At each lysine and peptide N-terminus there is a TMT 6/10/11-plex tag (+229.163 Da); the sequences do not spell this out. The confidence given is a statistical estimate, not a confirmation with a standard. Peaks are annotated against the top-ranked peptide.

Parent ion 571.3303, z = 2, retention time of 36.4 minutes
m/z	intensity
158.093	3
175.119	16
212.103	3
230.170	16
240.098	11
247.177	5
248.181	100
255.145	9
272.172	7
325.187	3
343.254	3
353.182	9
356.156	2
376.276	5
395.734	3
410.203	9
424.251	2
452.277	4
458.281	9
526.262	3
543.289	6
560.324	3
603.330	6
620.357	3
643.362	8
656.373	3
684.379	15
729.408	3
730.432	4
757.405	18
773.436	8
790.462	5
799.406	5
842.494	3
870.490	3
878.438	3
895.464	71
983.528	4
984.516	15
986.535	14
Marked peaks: 175.119: y1 | 272.172: y2 | 684.379: y6 | 799.406: y7 | 343.254: b1 | 458.281: b2 | 643.362: b4 | 757.405: b5 | 870.490: b6 | 158.093: y1-NH3 | 255.145: y2-NH3 | 729.408: a5 | 842.494: a6 | 325.187: internal NIP | 230.170: intact tag
Assignment: LDGQNIPR - 99%
PTMs: only the fixed ones
Molecular formula: C46[13C]4H85N14[15N]O15
Monoisotopic mass: 1140.6454 Da
Precursor mass error: +0.6 ppm
Share of listed intensity explained: 29%
Bonds covered: 6 of 7
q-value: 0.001
Organism: Drosophila melanogaster
Residues whose order the peaks leave open: G3-Q4

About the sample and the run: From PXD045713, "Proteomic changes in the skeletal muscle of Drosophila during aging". The sample analysed here came from Drosophila melanogaster. Recorded for this sample: run type: fraction series; strain: w1118; material: thorax (skeletal muscle), male; mixed conditions: age 1 week and 8 weeks; fraction: 15. The protein sample was treated with trypsin for digestion. Acquisition: HCD on Orbitrap Fusion.